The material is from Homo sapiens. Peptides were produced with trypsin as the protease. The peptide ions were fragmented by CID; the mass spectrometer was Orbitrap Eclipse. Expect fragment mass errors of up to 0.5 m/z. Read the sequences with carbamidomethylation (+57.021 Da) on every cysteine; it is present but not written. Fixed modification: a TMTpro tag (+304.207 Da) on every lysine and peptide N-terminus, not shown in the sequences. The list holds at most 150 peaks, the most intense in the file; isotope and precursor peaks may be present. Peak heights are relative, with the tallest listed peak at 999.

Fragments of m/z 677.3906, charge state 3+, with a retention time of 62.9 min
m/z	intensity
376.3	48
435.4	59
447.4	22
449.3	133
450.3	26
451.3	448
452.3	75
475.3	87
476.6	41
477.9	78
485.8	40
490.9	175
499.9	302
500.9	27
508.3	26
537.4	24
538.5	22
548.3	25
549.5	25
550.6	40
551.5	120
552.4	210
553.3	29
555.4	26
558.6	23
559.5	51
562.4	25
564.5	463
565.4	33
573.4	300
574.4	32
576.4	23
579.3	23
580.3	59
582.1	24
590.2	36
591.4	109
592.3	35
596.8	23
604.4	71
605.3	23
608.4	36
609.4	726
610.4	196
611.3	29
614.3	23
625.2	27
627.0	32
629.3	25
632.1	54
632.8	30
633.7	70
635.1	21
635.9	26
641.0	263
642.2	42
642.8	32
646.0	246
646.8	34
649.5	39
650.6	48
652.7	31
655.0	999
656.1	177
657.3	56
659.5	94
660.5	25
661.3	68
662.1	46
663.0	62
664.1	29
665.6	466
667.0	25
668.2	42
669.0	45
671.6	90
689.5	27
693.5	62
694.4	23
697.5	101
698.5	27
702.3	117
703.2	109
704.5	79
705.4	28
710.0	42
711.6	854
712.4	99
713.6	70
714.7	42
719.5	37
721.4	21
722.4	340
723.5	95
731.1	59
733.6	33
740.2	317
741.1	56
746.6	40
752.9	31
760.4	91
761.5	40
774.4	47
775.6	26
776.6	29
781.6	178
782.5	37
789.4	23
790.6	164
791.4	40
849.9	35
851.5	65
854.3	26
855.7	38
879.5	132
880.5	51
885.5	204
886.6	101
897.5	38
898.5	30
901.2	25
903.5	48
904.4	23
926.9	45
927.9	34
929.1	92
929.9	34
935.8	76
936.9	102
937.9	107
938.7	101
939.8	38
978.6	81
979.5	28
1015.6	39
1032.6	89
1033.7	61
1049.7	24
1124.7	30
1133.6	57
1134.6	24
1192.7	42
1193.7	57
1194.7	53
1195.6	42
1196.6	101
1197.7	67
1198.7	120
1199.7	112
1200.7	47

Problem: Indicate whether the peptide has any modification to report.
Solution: No modification to report.

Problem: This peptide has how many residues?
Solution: It contains 13 residues.

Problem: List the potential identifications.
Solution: GIEVGHTFYLGTK - very high

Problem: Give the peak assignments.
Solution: 449.3 [b_6^2]; 451.3 [y_1]; 452.3 [y_1 13C]; 475.3 [b_2]; 490.9 [b_7-H2O^2]; 499.9 [b_7^2]; 552.4 [y_2]; 553.3 [y_2 13C]; 564.5 [b_8-H2O^2]; 573.4 [b_8^2]; 576.4 [a_3]; 591.4 [y_3-H2O]; 604.4 [b_3]; 605.3 [b_3 13C]; 609.4 [y_3]; 610.4 [y_3 13C]; 646.0 [b_9-H2O^2]; 655.0 [b_9^2]; 671.6 [precursor-H2O^3]; 711.6 [b_10^2]; 722.4 [y_4]; 723.5 [y_4 13C]; 740.2 [b_11^2]; 760.4 [b_5]; 761.5 [b_5 13C]; 781.6 [b_12-H2O^2]; 790.6 [b_12^2]; 879.5 [b_6-H2O]; 880.5 [b_6-H2O 13C]; 885.5 [y_5]; 886.6 [y_5 13C]; 897.5 [b_6]; 1032.6 [y_6]; 1033.7 [y_6 13C]; 1133.6 [y_7]; 1134.6 [y_7 13C]

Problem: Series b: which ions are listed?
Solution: b2, b3, b5, b6, b7, b8, b9, b10, b11 and b12.

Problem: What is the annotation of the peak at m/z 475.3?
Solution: m/z 475.3 represents b_2, namely the first 2 residues (GI), charge 1+.

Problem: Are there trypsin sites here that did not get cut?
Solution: Missed sites: 0.

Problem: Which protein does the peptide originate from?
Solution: Probable proline--tRNA ligase, mitochondrial (PARS2, Q7L3T8), residues 304 to 316.